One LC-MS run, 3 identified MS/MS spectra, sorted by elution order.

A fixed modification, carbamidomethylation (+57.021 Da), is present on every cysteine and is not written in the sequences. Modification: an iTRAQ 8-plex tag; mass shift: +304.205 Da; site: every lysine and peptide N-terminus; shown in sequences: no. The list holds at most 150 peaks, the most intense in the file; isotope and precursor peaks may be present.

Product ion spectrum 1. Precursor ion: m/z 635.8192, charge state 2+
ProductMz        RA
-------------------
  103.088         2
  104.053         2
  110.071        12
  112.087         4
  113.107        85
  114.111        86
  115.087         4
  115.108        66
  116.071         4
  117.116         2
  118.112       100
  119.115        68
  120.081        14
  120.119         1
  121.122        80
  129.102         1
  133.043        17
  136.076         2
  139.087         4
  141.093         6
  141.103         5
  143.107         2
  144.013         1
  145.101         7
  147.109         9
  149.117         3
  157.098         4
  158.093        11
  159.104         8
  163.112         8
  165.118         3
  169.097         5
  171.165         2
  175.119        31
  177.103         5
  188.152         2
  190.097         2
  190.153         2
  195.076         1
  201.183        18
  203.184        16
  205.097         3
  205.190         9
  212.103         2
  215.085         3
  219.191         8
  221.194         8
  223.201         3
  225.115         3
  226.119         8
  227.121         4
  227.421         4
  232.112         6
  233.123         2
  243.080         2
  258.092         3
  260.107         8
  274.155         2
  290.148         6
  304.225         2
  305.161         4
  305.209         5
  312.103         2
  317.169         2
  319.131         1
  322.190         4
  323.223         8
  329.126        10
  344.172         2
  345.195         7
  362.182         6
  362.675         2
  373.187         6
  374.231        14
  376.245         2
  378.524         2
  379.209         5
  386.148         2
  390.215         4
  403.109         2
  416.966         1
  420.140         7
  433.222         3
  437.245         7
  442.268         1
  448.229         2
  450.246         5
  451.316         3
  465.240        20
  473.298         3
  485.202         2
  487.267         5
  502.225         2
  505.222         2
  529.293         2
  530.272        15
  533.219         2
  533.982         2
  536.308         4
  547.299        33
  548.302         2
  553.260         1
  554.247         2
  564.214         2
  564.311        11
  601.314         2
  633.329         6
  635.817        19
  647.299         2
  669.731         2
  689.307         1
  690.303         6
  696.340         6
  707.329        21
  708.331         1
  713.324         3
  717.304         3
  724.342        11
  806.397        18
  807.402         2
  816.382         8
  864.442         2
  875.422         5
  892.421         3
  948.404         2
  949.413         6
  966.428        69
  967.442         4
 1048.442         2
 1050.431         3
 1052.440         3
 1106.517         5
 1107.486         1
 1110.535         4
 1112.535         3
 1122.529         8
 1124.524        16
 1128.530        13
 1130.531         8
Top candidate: CVCPAGFR, secure
Assignments: 118.112 reporter ion; 114.111 reporter ion; 113.107 reporter ion; 121.122 reporter ion; 119.115 reporter ion; 115.108 reporter ion; 547.299 y5; 175.119 y1; 707.329 y6; 465.240 b1; 635.817 p++; 806.397 y7; 133.043 Imm-C(cam); 530.272 y5-NH3; 564.311 b2; 724.342 b3; 158.093 y1-NH3; 329.126 int CPA; 226.119 int PAG; 437.245 a1; 690.303 y6-NH3; 362.182 y3-NH3; 373.187 int PAGF; 696.340 a3; 379.209 y3; 450.246 y4; 305.161 y2-NH3; 112.087 Imm-R-NH3; 322.190 y2; 433.222 y4-NH3; 548.302 y5 13C; 386.148 int CPAG; 117.116 reporter ion; 274.155 y5++; 807.402 y7 13C; 708.331 y6 13C; 120.119 reporter ion

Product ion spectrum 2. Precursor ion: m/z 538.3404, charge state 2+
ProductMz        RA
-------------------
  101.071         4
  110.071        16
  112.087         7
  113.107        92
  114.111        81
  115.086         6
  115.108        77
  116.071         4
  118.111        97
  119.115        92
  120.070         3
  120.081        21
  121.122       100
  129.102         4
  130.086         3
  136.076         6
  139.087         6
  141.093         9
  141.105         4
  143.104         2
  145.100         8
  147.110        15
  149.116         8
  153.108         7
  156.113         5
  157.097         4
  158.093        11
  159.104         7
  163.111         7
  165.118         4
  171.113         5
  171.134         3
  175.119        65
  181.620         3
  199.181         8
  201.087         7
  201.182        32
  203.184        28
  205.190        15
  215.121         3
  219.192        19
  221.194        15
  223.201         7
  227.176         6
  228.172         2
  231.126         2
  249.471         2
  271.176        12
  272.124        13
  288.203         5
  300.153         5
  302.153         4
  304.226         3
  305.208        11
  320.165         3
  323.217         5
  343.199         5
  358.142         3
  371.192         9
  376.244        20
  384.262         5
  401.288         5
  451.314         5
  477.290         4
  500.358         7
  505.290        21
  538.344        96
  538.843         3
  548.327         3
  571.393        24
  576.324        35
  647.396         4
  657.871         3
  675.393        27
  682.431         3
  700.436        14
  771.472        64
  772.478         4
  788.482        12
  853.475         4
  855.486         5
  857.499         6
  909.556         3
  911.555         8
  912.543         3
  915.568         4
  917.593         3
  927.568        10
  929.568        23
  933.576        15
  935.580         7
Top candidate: AEAVLLR, secure
Assignments: 121.122 reporter ion; 118.111 reporter ion; 538.344 p++; 119.115 reporter ion; 113.107 reporter ion; 114.111 reporter ion; 115.108 reporter ion; 175.119 y1; 576.324 b3; 675.393 b4; 571.393 y5; 505.290 b2; 700.436 y6; 788.482 b5; 271.176 y2-NH3; 158.093 y1-NH3; 112.087 Imm-R-NH3; 500.358 y4; 384.262 y3-NH3; 288.203 y2; 401.288 y3; 300.153 int EAV; 682.431 y6-H2O; 538.843 p++ 13C

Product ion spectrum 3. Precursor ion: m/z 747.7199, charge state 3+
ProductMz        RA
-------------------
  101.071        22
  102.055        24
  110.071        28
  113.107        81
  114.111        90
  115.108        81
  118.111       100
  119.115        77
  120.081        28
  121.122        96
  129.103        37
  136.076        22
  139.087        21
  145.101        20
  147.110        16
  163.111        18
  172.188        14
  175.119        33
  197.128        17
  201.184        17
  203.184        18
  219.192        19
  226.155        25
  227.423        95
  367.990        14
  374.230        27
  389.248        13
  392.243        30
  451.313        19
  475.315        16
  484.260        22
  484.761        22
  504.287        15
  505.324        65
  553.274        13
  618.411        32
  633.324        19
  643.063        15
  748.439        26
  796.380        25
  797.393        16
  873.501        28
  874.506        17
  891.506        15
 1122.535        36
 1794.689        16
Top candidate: SLLEGSIDPTQYEDTLR, secure
Assignments: 118.111 reporter ion; 121.122 reporter ion; 114.111 reporter ion; 113.107 reporter ion; 115.108 reporter ion; 119.115 reporter ion; 505.324 b2; 1122.535 y9; 175.119 y1; 618.411 b3; 392.243 b1; 873.501 b6-H2O; 796.380 y6; 102.055 Imm-E; 101.071 Imm-Q; 136.076 Imm-Y; 633.324 y5; 874.506 b6-H2O 13C; 891.506 b6; 389.248 y3

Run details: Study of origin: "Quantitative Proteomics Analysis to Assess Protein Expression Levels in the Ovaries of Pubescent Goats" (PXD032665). Derived from Capra hircus. The protease used was trypsin. Source instrument: Q Exactive HF.